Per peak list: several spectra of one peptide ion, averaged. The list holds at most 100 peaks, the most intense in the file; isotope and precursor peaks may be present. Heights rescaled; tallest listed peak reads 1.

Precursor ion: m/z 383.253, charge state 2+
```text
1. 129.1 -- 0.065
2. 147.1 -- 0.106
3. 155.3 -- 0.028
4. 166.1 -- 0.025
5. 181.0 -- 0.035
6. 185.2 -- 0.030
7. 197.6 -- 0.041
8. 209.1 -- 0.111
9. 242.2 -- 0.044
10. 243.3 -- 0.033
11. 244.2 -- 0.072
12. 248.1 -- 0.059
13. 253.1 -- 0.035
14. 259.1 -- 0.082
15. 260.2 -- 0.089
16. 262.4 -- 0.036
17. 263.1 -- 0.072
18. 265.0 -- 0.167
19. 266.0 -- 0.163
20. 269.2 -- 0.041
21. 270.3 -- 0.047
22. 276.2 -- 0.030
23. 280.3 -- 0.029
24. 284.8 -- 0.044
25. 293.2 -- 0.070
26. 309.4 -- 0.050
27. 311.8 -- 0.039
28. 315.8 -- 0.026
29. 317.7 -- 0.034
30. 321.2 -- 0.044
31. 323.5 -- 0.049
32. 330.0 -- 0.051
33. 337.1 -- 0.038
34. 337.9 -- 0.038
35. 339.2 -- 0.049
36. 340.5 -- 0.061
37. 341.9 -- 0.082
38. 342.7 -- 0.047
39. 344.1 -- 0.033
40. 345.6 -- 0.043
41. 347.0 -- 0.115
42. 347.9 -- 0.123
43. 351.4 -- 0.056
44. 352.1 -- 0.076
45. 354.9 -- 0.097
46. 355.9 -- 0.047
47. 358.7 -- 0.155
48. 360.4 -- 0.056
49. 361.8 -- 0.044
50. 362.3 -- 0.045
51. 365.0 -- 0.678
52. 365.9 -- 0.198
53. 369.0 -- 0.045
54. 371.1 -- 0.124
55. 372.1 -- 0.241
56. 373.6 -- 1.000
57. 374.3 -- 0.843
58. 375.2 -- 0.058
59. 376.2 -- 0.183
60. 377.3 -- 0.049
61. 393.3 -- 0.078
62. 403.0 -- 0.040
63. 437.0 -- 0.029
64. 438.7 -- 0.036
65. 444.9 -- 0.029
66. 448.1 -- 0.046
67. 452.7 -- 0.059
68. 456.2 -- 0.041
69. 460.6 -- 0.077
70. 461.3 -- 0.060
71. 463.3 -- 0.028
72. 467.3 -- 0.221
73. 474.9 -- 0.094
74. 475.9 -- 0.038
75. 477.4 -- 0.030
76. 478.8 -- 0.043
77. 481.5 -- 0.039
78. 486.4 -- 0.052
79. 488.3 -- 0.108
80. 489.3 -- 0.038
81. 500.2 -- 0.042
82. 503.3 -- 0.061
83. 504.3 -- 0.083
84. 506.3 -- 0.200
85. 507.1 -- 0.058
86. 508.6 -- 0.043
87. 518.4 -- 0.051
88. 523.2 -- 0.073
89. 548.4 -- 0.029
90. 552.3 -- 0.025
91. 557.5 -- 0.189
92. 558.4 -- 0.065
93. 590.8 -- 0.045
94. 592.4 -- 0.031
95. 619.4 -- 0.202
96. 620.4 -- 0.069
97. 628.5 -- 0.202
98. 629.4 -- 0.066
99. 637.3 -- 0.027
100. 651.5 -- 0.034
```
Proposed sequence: HAAIILK
Chance of being right: 99%
PTMs: none; Protein: Peroxide stress-activated histidine kinase mak2 (mak2, O14002); Order not shown by the fragments: none
Fragment assignments: {"374.3": "precursor-H2O^2+", "628.5": "y6", "619.4": "b6", "506.3": "b5", "557.5": "y5", "209.1": "b2", "488.3": "b5-H2O", "147.1": "y1", "260.2": "y2", "393.3": "b4", "620.4": "b6 isotope", "629.4": "y6 isotope", "558.4": "y5 isotope", "507.1": "b5 isotope", "486.4": "y4", "489.3": "b5-H2O isotope"}

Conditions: Source organism: Schizosaccharomyces pombe. Ions fragmented via CID. The fragment scans are low resolution (about ±0.5 m/z).